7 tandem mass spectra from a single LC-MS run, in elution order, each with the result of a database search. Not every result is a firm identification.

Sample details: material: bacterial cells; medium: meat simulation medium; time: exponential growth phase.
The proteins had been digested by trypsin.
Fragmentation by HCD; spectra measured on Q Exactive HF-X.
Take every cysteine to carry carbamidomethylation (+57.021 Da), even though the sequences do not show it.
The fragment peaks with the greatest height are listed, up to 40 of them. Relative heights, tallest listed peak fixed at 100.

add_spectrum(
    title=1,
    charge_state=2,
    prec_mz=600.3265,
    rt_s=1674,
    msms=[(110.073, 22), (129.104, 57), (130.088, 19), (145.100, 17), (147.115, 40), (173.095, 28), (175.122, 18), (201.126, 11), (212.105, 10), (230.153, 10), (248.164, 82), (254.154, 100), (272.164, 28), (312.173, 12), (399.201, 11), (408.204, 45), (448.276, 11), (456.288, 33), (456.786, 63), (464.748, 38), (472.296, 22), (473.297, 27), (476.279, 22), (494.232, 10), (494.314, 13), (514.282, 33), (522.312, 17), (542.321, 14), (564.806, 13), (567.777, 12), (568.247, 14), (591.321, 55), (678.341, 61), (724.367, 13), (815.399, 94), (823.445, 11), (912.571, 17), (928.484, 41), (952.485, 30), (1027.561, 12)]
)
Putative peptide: ATVLHSDVETK
Confidence in the match: firm
Elemental formula: C51H86N14O19 | Calculated mass: 1198.6194 Da | Error: +15.9 ppm | Bond coverage: 9 of 10 | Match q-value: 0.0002 | Neutral mass: 1198.638 Da
Peak identities:
110.073 H immonium
129.104 y1-H2O
130.088 y1-NH3
145.100 a2
147.115 y1
173.095 b2
201.126 internal TV
230.153 y2-H2O
248.164 y2
254.154 b3-H2O
272.164 b3
399.201 y7-H2O 2+
408.204 y7 2+
464.748 y8 2+
476.279 y4
494.314 a5
514.282 y9 2+
522.312 b5
564.806 y10 2+
591.321 prec-H2O 2+
678.341 y6
724.367 b7
815.399 y7
823.445 b8
928.484 y8
952.485 b9
1027.561 y9

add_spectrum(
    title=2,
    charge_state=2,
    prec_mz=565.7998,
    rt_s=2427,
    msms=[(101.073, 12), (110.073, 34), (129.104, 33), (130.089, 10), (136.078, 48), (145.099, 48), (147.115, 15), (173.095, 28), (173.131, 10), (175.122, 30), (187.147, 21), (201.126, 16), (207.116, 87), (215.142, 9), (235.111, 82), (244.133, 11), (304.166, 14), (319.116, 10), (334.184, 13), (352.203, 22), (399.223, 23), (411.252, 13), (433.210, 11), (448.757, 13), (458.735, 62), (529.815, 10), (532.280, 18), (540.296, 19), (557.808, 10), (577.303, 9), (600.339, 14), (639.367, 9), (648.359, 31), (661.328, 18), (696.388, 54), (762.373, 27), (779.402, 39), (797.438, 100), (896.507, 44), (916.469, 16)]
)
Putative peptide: TLHMSMVGVR
Confidence in the match: good
Elemental formula: C47H83N15O13S2 | Calculated mass: 1129.5736 Da | Error: +10.1 ppm | Bond coverage: 4 of 9 | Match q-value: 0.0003 | Neutral mass: 1129.585 Da
Peak identities:
110.073 H immonium
175.122 y1
187.147 a2
215.142 b2
352.203 b3
458.735 y8 2+
648.359 y6
762.373 y7-NH3
779.402 y7
916.469 y8

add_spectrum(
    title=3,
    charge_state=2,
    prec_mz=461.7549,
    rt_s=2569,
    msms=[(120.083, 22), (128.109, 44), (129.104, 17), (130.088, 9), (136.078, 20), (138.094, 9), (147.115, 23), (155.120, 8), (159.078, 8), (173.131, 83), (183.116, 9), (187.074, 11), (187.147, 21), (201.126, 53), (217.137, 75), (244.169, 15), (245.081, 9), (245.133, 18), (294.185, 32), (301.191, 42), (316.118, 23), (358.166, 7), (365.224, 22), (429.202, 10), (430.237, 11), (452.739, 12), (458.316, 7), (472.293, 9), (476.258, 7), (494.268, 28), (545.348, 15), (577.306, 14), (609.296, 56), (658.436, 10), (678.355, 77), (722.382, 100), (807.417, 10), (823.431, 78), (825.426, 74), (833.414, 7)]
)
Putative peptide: VTIDEAFK
Confidence in the match: firm
Elemental formula: C42H67N9O14 | Calculated mass: 921.4807 Da | Error: +15.7 ppm | Bond coverage: 7 of 7 | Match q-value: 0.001 | Neutral mass: 921.495 Da
Peak identities:
120.083 F immonium
129.104 y1-H2O
130.088 y1-NH3
147.115 y1
173.131 a2
183.116 b2-H2O
201.126 b2
245.081 internal DE
294.185 y2
316.118 internal DEA
358.166 internal IDE
365.224 y3
429.202 internal IDEA
476.258 y4-H2O
494.268 y4
609.296 y5
722.382 y6
823.431 y7

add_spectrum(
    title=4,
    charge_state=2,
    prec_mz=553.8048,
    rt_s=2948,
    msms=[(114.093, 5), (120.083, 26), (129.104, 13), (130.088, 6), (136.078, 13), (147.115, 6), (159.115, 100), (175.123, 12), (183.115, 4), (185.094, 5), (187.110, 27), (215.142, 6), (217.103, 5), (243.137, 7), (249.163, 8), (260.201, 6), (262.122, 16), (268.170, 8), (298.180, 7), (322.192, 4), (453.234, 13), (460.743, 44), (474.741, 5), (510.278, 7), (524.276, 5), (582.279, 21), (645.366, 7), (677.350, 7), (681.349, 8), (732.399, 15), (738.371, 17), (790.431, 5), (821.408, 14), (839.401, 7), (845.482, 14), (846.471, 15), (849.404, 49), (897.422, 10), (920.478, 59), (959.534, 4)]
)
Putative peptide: FNLSEEIVR
Confidence in the match: good
Elemental formula: C49H79N13O16 | Calculated mass: 1105.5768 Da | Error: +16.5 ppm | Bond coverage: 5 of 8 | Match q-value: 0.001 | Neutral mass: 1105.595 Da
Peak identities:
120.083 F immonium
175.123 y1
262.122 b2
645.366 y5
732.399 y6
845.482 y7
959.534 y8

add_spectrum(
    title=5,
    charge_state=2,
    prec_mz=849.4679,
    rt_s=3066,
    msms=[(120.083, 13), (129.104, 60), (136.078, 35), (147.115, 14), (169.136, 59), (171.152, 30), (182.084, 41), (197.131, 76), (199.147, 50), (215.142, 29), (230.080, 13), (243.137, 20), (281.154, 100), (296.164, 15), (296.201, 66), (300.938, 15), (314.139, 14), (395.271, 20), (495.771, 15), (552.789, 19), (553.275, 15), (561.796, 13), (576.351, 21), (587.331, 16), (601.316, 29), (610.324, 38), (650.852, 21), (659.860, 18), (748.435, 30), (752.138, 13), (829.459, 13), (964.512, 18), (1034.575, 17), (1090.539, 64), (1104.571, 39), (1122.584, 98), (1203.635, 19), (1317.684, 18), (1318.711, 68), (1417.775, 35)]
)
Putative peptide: KIYETISEGTPVVVY
Confidence in the match: firm
Elemental formula: C79H124N16O25 | Calculated mass: 1696.8924 Da | Error: +17.0 ppm | Bond coverage: 7 of 14 | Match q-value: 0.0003 | Neutral mass: 1696.921 Da
Peak identities:
136.078 Y immonium
169.136 internal PV-CO
171.152 internal VV-CO
182.084 y1
197.131 internal PV
199.147 internal VV
215.142 internal TI
281.154 y2
296.201 internal PVV
395.271 internal PVVV
552.789 b10-H2O 2+
561.796 b10 2+
576.351 y5
601.316 b11-H2O 2+
610.324 b11 2+
650.852 b12-H2O 2+
659.860 b12 2+
748.435 b6
964.512 b8
1104.571 b10-H2O
1122.584 b10
1318.711 b12
1417.775 b13

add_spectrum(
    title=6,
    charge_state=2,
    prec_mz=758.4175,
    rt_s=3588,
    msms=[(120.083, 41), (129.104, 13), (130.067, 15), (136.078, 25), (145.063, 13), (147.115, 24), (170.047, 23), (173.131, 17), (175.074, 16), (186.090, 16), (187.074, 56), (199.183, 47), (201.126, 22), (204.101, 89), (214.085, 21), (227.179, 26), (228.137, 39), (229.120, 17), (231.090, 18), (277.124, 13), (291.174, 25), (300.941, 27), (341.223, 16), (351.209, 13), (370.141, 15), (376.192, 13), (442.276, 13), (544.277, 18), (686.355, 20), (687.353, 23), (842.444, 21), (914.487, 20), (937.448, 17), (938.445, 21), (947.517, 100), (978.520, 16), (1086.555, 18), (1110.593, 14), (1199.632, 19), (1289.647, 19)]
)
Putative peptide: ATSGNIDVTLNLINA
Confidence in the match: good
Elemental formula: C64H110N18O24 | Calculated mass: 1514.7940 Da | Error: +17.4 ppm | Bond coverage: 4 of 14 | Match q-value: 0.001 | Neutral mass: 1514.820 Da
Peak identities:
187.074 y2-NH3
204.101 y2
544.277 b6
1086.555 b11
1199.632 b12

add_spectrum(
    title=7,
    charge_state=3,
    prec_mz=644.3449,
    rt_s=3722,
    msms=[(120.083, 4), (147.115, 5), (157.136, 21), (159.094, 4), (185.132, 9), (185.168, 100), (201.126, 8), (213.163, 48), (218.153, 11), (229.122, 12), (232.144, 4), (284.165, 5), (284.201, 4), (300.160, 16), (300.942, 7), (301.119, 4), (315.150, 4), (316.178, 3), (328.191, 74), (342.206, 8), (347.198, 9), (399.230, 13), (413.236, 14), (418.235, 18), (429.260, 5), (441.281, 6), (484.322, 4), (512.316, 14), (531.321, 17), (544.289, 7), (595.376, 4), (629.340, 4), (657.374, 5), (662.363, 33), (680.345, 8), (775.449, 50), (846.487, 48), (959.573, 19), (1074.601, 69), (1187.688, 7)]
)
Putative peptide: STIFPSFVGTTIAVYDGR
Confidence in the match: tentative
Neutral mass: 1930.013 Da
Peak identities:
120.083 F immonium
232.144 y2
284.165 b3-H2O
680.345 y6